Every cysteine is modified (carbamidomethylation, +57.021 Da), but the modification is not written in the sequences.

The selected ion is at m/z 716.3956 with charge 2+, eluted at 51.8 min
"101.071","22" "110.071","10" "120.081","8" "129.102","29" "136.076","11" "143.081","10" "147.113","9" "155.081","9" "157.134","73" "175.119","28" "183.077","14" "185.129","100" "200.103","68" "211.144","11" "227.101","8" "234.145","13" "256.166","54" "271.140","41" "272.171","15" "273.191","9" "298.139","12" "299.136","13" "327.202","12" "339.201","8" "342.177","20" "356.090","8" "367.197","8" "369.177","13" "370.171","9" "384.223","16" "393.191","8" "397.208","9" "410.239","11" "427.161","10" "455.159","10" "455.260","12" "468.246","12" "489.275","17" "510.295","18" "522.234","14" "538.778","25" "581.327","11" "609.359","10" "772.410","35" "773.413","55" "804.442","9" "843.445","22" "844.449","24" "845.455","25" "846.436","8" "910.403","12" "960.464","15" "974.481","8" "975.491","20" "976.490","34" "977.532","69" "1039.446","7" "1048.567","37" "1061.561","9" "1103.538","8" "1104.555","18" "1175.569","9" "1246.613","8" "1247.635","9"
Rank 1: AIAQAPEAAVLYSK [99%]
PTMs: none
Elemental formula: C65H106N16O20
Calculated mass: 1430.7769 Da
Protein: Tetratricopeptide repeat protein (MXAN_5657, Q1D0M8)
Measured neutral mass: 1430.777 Da
Interpreted peaks:
"101.071","22" [immonium Q] "110.071","10" [?] "120.081","8" [?] "129.102","29" [y1-H2O] "136.076","11" [immonium Y] "143.081","10" [?] "147.113","9" [y1] "155.081","9" [?] "157.134","73" [a2] "175.119","28" [?] "183.077","14" [?] "185.129","100" [b2] "200.103","68" [?] "211.144","11" [?] "227.101","8" [?] "234.145","13" [y2] "256.166","54" [b3] "271.140","41" [internal-AQA] "272.171","15" [?] "273.191","9" [?] "298.139","12" [internal-APE] "299.136","13" [?] "327.202","12" [?] "339.201","8" [?] "342.177","20" [?] "356.090","8" [?] "367.197","8" [b4-NH3] "369.177","13" [internal-APEA] "370.171","9" [?] "384.223","16" [b4] "393.191","8" [?] "397.208","9" [y3] "410.239","11" [?] "427.161","10" [?] "455.159","10" [?] "455.260","12" [b5] "468.246","12" [internal-PEAAV] "489.275","17" [?] "510.295","18" [y4] "522.234","14" [?] "538.778","25" [?] "581.327","11" [internal-PEAAVL] "609.359","10" [y5] "772.410","35" [?] "773.413","55" [?] "804.442","9" [?] "843.445","22" [?] "844.449","24" [?] "845.455","25" [?] "846.436","8" [?] "910.403","12" [?] "960.464","15" [?] "974.481","8" [?] "975.491","20" [?] "976.490","34" [?] "977.532","69" [y9] "1039.446","7" [?] "1048.567","37" [y10] "1061.561","9" [?] "1103.538","8" [?] "1104.555","18" [?] "1175.569","9" [?] "1246.613","8" [?] "1247.635","9" [?]

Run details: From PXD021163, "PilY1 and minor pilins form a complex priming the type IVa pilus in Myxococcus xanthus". Derived from Myxococcus xanthus DK 1622. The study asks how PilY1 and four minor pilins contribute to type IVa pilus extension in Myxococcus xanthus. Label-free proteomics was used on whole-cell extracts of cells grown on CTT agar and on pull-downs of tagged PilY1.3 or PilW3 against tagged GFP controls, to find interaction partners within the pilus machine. Sample conditions: strain: DK1622 derivative. Proteins were proteolysed with trypsin. Instrument for these spectra: Q Exactive.